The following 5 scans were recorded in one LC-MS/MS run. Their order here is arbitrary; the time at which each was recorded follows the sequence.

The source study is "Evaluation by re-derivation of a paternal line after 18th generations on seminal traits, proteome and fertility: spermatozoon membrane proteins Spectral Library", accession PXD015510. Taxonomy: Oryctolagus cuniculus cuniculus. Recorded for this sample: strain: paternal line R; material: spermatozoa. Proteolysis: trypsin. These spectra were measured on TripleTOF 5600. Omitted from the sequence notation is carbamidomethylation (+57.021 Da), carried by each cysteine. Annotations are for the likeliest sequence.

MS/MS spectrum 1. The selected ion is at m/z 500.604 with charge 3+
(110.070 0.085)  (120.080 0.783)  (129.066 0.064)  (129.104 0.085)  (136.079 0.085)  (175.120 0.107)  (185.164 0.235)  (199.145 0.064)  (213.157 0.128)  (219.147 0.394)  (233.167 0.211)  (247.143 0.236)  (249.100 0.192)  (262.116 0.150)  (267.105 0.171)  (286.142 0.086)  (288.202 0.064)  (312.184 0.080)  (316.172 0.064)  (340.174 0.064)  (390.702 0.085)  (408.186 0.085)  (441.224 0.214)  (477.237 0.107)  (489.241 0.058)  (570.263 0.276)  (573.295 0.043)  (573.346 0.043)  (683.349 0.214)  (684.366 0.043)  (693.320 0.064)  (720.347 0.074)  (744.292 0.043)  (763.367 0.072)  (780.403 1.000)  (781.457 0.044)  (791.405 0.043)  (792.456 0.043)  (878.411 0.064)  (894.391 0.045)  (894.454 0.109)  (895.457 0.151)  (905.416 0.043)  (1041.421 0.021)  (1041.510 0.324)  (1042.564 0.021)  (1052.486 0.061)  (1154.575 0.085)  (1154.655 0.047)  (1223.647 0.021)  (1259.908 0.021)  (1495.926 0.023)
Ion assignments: 175.120 [y1 +R] | 441.224 [y3 +HE] | 570.263 [y4 +E] | 683.349 [y5 +L] | 780.403 [y6 +P] | 390.702 [y6²⁺] | 894.454 [y7 +N] | 1041.510 [y8 +F] | 1154.575 [y9 +L] | 247.143 [b2 +FV] | 763.367 [y6-NH3] | 1042.564 [b9-NH3] | 219.147 [a2] | 199.145 [int(VV)] | 110.070 [immonium H] | 120.080 [immonium F]
Best hit: FVVLFNPLEHER (confidence 99%)
Retention time: 42.5 min

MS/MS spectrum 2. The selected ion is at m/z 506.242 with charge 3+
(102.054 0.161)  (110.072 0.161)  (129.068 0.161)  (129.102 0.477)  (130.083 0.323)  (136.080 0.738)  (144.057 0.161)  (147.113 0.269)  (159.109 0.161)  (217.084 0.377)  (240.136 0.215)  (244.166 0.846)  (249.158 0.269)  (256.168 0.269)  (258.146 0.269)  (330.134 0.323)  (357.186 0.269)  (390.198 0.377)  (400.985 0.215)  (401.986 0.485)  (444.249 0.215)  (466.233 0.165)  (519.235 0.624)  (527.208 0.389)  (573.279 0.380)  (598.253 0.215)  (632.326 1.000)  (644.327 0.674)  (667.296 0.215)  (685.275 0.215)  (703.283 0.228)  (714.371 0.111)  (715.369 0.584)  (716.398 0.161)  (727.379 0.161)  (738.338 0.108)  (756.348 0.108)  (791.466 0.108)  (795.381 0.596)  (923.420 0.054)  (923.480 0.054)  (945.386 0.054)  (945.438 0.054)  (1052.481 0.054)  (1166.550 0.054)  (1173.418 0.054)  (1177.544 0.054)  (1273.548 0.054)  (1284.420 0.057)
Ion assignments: 147.113 [y1 +K] | 244.166 [y2 +P] | 444.249 [y4 +EA] | 573.279 [y5 +E] | 644.327 [y6 +A] | 715.369 [y7 +A] | 703.283 [b7] | 1273.548 [b13] | 129.102 [y1-H2O] | 527.208 [b5-H2O] | 598.253 [b6-H2O] | 685.275 [b7-H2O] | 102.054 [a1] | 240.136 [int(ASV-H2O)] | 258.146 [int(ASV)]
Best hit: EGDKDASVAAEEAPK (confidence 99%)
Retention time: 13.8 min

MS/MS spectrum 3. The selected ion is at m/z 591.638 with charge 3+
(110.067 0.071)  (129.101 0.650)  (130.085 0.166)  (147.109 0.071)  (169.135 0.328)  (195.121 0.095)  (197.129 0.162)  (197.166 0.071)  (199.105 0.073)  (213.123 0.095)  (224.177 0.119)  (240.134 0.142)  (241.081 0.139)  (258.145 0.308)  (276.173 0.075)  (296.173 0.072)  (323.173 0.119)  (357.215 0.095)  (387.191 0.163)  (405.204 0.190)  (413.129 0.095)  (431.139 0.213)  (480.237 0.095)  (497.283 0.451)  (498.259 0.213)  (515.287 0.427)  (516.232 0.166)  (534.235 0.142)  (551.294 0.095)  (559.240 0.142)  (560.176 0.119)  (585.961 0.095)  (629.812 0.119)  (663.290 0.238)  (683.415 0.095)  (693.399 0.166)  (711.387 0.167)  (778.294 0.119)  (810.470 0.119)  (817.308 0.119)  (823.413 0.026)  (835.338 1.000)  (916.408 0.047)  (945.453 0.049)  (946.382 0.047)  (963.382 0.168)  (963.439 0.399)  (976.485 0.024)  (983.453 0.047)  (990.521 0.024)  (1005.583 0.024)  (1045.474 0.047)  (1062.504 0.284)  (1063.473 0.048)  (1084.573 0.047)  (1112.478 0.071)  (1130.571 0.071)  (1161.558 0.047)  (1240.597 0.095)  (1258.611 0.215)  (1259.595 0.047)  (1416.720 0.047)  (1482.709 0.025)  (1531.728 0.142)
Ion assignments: 405.204 [y3 +EEK] | 534.235 [y4 +E] | 663.290 [y5 +E] | 835.338 [y7 +GD] | 963.439 [y8 +K] | 1062.504 [y9 +V] | 1161.558 [y10 +V] | 1258.611 [y11 +P] | 629.812 [y11²⁺] | 1416.720 [y13 +GT] | 1531.728 [y14 +D] | 357.215 [b3 +KLD] | 515.287 [b5 +GT] | 258.145 [b5²⁺] | 810.470 [b8 +PVV] | 130.085 [y1-NH3] | 387.191 [y3-H2O] | 516.232 [y4-H2O] | 817.308 [y7-H2O] | 946.382 [y8-NH3] | 1045.474 [y9-NH3] | 1240.597 [y11-H2O] | 224.177 [b2-H2O] | 199.105 [b4-NH3²⁺] | 497.283 [b5-H2O] | 498.259 [b5-NH3] | 693.399 [b7-H2O] | 585.961 [parent-NH3³⁺] | 169.135 [int(PV-CO)] | 197.129 [int(PV)]
Best hit: KLDGTPVVKGDEEEEK (confidence 99%)
Retention time: 15.2 min

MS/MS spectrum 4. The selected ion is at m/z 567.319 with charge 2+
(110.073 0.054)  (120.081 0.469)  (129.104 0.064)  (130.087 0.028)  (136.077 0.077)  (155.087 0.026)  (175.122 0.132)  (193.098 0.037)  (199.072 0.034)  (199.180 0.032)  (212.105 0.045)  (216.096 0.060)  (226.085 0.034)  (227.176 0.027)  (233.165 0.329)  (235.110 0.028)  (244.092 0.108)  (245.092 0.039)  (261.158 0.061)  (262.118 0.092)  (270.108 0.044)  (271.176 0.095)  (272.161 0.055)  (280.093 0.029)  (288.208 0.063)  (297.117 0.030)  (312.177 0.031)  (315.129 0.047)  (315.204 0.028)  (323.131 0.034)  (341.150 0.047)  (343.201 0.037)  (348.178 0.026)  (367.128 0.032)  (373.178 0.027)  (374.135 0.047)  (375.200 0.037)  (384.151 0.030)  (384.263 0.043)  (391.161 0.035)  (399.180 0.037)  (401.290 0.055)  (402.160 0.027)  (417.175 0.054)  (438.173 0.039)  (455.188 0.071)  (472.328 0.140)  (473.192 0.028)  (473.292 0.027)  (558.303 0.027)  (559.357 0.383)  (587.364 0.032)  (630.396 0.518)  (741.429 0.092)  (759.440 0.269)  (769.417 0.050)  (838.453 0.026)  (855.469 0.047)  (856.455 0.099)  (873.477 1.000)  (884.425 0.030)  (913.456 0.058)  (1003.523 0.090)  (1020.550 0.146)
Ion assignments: 288.208 [y2 +IR] | 401.290 [y3 +I] | 472.328 [y4 +A] | 559.357 [y5 +S] | 630.396 [y6 +A] | 759.440 [y7 +E] | 873.477 [y8 +N] | 1020.550 [y9 +F] | 261.158 [b2 +LF] | 375.200 [b3 +N] | 271.176 [y2-NH3] | 384.263 [y3-NH3] | 741.429 [y7-H2O] | 855.469 [y8-H2O] | 856.455 [y8-NH3] | 1003.523 [y9-NH3] | 233.165 [a2] | 558.303 [parent-H2O²⁺] | 199.180 [int(II-CO)] | 226.085 [int(NE-H2O)] | 227.176 [int(II)] | 244.092 [int(NE)] | 262.118 [int(FN)] | 272.161 [int(SAI)] | 315.129 [int(NEA)] | 343.201 [int(ASAI)] | 391.161 [int(FNE)] | 120.081 [immonium F]
Best hit: LFNEASAIIR (confidence 99%)
Retention time: 33.0 min

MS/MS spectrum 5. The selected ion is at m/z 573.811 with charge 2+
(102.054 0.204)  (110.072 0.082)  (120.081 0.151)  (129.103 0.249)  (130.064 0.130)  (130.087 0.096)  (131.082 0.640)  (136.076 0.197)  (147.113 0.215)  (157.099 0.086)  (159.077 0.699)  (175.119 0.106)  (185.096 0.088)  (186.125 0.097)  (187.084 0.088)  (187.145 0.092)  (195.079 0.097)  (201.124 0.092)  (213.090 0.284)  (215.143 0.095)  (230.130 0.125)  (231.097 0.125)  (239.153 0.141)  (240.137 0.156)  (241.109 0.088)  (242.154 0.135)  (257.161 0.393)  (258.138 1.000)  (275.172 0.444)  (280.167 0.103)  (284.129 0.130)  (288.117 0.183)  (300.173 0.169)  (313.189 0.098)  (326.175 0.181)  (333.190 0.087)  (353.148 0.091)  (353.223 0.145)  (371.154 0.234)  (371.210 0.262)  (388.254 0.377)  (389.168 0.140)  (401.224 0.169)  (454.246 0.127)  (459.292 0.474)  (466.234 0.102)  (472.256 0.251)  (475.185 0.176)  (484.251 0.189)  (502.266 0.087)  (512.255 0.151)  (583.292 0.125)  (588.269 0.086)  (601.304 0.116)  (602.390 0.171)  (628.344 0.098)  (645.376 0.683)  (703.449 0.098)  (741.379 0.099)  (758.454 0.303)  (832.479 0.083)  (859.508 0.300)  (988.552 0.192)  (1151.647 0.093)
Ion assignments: 147.113 [y1 +K] | 275.172 [y2 +Q] | 388.254 [y3 +I] | 459.292 [y4 +A] | 645.376 [y5 +W] | 758.454 [y6 +L] | 859.508 [y7 +T] | 988.552 [y8 +E] | 159.077 [b2 +SA] | 288.117 [b3 +E] | 389.168 [b4 +T] | 129.103 [y1-H2O] | 130.087 [y1-NH3] | 257.161 [y2-H2O] | 628.344 [y5-NH3] | 371.154 [b4-H2O] | 131.082 [a2] | 313.189 [int(AIQ)] | 371.210 [int(LWA)] | 472.256 [int(TLWA)] | 102.054 [immonium E]
Best hit: SAETLWAIQK (confidence 99%)
Retention time: 31.6 min